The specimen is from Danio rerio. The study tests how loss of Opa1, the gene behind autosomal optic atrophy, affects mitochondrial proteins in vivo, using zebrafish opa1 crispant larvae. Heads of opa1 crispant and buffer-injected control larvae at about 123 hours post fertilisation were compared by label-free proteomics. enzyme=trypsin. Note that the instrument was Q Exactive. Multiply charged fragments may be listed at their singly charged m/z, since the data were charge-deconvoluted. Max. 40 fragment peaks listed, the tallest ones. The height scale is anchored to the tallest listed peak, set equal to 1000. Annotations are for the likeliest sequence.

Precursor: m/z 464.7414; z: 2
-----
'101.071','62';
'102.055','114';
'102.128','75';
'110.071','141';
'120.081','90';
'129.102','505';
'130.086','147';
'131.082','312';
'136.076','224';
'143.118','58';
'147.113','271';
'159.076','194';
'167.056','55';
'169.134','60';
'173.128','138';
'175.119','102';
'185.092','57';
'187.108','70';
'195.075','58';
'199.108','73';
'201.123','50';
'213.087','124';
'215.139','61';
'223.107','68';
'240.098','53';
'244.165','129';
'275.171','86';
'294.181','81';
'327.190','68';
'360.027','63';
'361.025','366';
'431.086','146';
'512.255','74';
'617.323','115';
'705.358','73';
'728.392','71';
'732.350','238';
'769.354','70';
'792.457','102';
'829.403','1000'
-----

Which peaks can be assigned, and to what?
[(147.113, "y1 +K"), (275.171, "y3 +GA"), (617.323, "y6 +VQD"), (732.350, "y7 +D"), (829.403, "y8 +P"), (129.102, "y1-H2O"), (130.086, "y1-NH3"), (201.123, "y2-NH3"), (169.134, "a2"), (101.071, "Q immonium")]

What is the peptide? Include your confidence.
VPDVQDGAK
Chance of being right: 0.99

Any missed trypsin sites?
No.

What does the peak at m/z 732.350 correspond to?
m/z 732.350: y7, the last 7 residues (DVQDGAK), charge 1+.

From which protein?
Plectin isoform X1 (plecb, A0A8M9PDC8), residues 1663 to 1671.

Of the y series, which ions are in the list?
y1, y3, y6, y7 and y8.